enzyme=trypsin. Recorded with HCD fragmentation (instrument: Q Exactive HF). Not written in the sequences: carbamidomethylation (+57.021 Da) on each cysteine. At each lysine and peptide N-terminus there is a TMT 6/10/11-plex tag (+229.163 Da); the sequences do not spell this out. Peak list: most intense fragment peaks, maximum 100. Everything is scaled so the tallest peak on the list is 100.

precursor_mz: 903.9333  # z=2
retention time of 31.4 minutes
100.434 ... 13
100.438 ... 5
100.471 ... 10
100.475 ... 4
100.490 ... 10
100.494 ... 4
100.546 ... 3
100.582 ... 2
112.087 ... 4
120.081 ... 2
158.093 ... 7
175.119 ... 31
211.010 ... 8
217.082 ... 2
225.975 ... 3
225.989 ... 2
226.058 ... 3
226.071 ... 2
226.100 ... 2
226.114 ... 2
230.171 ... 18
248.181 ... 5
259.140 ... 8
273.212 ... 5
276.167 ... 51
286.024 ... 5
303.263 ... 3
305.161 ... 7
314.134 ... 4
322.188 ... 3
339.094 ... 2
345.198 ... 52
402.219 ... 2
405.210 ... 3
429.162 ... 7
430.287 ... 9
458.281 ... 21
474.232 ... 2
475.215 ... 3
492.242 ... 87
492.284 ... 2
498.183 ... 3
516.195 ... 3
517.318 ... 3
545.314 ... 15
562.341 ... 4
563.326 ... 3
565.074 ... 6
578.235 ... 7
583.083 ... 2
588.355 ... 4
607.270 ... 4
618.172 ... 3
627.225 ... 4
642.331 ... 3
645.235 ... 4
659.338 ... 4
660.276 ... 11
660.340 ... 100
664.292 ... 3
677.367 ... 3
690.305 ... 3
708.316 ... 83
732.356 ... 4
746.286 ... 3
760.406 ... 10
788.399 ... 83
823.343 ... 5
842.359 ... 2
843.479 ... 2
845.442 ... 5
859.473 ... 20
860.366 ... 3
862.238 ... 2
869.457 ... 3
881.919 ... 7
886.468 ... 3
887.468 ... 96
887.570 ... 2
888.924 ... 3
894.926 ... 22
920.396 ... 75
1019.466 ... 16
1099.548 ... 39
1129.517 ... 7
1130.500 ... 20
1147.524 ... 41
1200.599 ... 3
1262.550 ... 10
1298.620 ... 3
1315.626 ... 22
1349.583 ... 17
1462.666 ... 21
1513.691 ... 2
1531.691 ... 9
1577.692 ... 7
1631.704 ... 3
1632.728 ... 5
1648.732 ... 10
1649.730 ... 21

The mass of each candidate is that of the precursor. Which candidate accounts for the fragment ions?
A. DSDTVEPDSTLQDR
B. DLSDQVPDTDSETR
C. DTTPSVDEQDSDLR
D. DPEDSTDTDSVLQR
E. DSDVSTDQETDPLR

Option B. The counts of b and y ions that match are 4 for A, 23 for B, 4 for C, 4 for D and 4 for E.

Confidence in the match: confident, 99%
Identified fragments:
112.09: Imm-R-NH3
158.09: y1-NH3
175.12: y1
217.08: internal-DT
230.17: intact tag
259.14: y2-NH3
276.17: y2
314.13: internal-PDT
345.20: b1
405.21: y3
429.16: internal-PDTD
430.29: a2
458.28: b2
474.23: y4-H2O
475.22: y4-NH3
492.24: y4
516.20: internal-PDTDS
517.32: a3
545.31: b3
607.27: y5
642.33: b4-H2O
645.24: internal-PDTDSE
660.34: b4
690.31: y6-H2O
708.32: y6
760.41: a5
788.40: b5
823.34: y7
859.47: a6
869.46: b6-H2O
887.47: b6
894.93: parent-H2O++
920.40: y8
1019.47: y9
1099.55: b8
1129.52: y10-H2O
1130.50: y10-NH3
1147.52: y10
1200.60: b9
1262.55: y11
1315.63: b10
1349.58: y12
1462.67: y13
1513.69: b12-H2O
1531.69: b12